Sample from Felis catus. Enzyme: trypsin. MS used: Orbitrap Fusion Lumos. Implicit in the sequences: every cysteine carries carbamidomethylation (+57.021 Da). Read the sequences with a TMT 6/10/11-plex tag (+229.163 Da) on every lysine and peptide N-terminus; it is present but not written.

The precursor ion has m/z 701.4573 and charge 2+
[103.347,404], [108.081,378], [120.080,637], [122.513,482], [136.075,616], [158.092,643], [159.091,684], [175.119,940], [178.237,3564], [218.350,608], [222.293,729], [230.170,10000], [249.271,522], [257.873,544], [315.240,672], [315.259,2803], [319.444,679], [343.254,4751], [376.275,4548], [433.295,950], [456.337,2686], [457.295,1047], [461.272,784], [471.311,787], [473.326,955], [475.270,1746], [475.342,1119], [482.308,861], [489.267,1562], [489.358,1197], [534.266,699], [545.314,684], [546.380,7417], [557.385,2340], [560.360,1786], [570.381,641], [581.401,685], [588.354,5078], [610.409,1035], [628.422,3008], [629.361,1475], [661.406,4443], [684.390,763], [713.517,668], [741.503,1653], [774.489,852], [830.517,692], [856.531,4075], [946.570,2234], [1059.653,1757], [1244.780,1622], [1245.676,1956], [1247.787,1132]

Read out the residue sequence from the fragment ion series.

The neutral mass is 1400.900 Da for the 2+ precursor at m/z 701.4573.

Series: y; read from: C-terminus; start: water plus a proton (19.018):
y1 376.275: +357.257 = K(+229.16)
y2 489.358: +113.083 = L/I
y3 546.380: +57.022 = G
y4 661.406: +115.026 = a mass that would fit D
y5 774.489: +113.083 = L/I
y7 946.570: +172.081 = a gap consistent with A + T
y8 1059.653: +113.083 = L/I
From the final y ion to the whole peptide (MH+): 342.25 = L/I with the terminal +229.16

b-ion ladder, read starting at the N-terminus, from a single proton (1.007):
b1 343.254: +342.247 = L/I with the terminal +229.16
b2 456.337: +113.083 = L/I
b3 557.385: +101.048 = T
b4 628.422: +71.037 = A
b5 741.503: +113.081 = L/I
b6 856.531: +115.028 = a mass that would fit D
From the final b ion to the full peptide (MH+, water subtracted): 527.37 = a stretch of undetermined residues

From these steps alone: LLTAL[115.028 Da]GLK. Any L could be I.

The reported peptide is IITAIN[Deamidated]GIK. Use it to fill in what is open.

N[Deamidated] accounts for the 115.028 gap (calc. 115.027).
Total: 1400.901 Da calculated, 1400.900 Da from the precursor.

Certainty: 0.99
Fragment matches: 230.170 -> cleaved tag, 315.259 -> a1+, 343.254 -> b1+, 376.275 -> y1+, 456.337 -> b2+, 489.358 -> y2+, 546.380 -> y3+, 557.385 -> b3+, 610.409 -> b4-H2O+, 628.422 -> b4+, 661.406 -> y4+, 741.503 -> b5+, 774.489 -> y5+, 856.531 -> b6+, 946.570 -> y7+, 1059.653 -> y8+